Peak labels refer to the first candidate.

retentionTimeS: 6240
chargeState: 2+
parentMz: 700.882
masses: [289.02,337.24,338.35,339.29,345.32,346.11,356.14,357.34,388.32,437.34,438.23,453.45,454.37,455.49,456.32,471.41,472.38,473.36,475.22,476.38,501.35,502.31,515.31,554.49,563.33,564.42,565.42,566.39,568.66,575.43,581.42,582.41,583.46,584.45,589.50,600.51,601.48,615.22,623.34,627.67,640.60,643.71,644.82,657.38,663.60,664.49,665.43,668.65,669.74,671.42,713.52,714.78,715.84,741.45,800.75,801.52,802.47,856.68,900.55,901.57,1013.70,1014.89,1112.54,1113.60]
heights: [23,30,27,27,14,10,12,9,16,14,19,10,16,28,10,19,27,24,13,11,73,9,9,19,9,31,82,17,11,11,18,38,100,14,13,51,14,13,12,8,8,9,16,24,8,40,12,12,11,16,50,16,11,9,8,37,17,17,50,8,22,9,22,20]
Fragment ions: 388.32 [y3] | 501.35 [y4] | 600.51 [y5] | 713.52 [y6] | 475.22 [b4] | 801.52 [b7] | 900.55 [b8] | 1013.70 [b9] | 1112.54 [b10] | 582.41 [y5-H2O] | 583.46 [y5-NH3] | 671.42 [b6-NH3] | 502.31 [y4 isotope] | 584.45 [y5-NH3 isotope] | 601.48 [y5 isotope] | 802.47 [b7 isotope] | 901.57 [b8 isotope] | 1014.89 [b9 isotope]
Call: [Acetyl]-ATMENVIVLVNR 0.99
Modifications: acetylation on the N-terminus | Share of listed intensity explained: 41% | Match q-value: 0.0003 | Measured neutral mass: 1399.749 Da | Order not fixed by the main ion series: A1-E4, N5-V6, N11-R12

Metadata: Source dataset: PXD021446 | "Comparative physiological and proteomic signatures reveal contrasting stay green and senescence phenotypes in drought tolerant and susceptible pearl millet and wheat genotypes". Species in the dataset: Triticum aestivum and [Pennisetum] glaucum subsp. monodii. Comparative physiological and proteomic study of drought stress responses in drought-tolerant and susceptible genotypes of pearl millet (843-22B, ICTP8203) and wheat (White Fife, TRI 5630). Roots, leaves and seeds were collected from well-watered control and drought-stressed plants with four biological replicates per condition to define stay-green and senescence proteome signatures. Sample conditions: extract: total protein, SDS-PAGE pre-fractionated, in-gel tryptic digest. The protease used was trypsin. Mass spectrometer: LTQ Orbitrap Elite. Fragmentation method: CID. The fragment scans are low resolution (about ±0.5 m/z).